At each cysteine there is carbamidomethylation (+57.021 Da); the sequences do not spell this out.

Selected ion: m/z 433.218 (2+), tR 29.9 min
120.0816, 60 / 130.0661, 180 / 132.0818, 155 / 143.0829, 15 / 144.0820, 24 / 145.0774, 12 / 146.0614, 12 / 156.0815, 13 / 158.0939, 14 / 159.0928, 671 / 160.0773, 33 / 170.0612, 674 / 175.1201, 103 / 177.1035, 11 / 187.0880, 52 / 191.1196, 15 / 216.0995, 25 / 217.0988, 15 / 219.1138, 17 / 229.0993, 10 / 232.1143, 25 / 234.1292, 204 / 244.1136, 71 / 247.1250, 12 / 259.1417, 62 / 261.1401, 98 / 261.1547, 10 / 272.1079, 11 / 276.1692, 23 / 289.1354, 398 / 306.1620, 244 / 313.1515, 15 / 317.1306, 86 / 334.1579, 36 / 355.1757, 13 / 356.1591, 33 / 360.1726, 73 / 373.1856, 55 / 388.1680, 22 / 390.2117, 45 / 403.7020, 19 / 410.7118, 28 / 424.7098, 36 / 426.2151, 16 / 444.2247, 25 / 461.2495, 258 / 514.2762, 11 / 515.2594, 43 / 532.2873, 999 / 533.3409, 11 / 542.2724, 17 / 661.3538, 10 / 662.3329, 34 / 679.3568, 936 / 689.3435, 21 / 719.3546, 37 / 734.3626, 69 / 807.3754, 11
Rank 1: WFAANTR, probability 99%
PTMs: none
Molecular formula: C40H56N12O10
Monoisotopic mass: 864.4242 Da
Source protein: Protein PTCD3 homolog, mitochondrial-like (LOC113508484, A0A7E5X4M0)
Residues: 207-213
Taxon: Trichoplusia ni
Measured neutral mass: 864.421 Da
Stretches of unproven order: none
Fragment matches:
120.0816, 60 immonium F / 130.0661, 180 unknown / 132.0818, 155 unknown / 143.0829, 15 AA internal / 144.0820, 24 unknown / 145.0774, 12 unknown / 146.0614, 12 unknown / 156.0815, 13 unknown / 158.0939, 14 y1-NH3 / 159.0928, 671 immonium W / 160.0773, 33 unknown / 170.0612, 674 unknown / 175.1201, 103 y1 / 177.1035, 11 unknown / 187.0880, 52 unknown / 191.1196, 15 FA-CO internal / 216.0995, 25 NT internal / 217.0988, 15 unknown / 219.1138, 17 FA internal / 229.0993, 10 unknown / 232.1143, 25 unknown / 234.1292, 204 unknown / 244.1136, 71 unknown / 247.1250, 12 unknown / 259.1417, 62 y2-NH3 / 261.1401, 98 unknown / 261.1547, 10 unknown / 272.1079, 11 unknown / 276.1692, 23 y2 / 289.1354, 398 unknown / 306.1620, 244 a2 / 313.1515, 15 unknown / 317.1306, 86 unknown / 334.1579, 36 b2 / 355.1757, 13 unknown / 356.1591, 33 unknown / 360.1726, 73 unknown / 373.1856, 55 y3-NH3 / 388.1680, 22 unknown / 390.2117, 45 y3 / 403.7020, 19 unknown / 410.7118, 28 unknown / 424.7098, 36 parent-NH3^2+ / 426.2151, 16 unknown / 444.2247, 25 y4-NH3 / 461.2495, 258 y4 / 514.2762, 11 y5-H2O / 515.2594, 43 y5-NH3 / 532.2873, 999 y5 / 533.3409, 11 unknown / 542.2724, 17 unknown / 661.3538, 10 unknown / 662.3329, 34 y6-NH3 / 679.3568, 936 y6 / 689.3435, 21 unknown / 719.3546, 37 unknown / 734.3626, 69 unknown / 807.3754, 11 unknown

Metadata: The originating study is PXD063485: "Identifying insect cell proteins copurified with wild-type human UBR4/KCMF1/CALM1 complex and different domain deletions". Derived from Trichoplusia ni. Conditions of this sample: strain: High Five cells; material: purified recombinant human UBR4/KCMF1/CALM1 complex with copurified insect proteins; extract: HisTrap affinity and size-exclusion purification. The peptides result from digestion with trypsin. Tandem mass spectra were obtained on Orbitrap Exploris 480 by means of HCD fragmentation.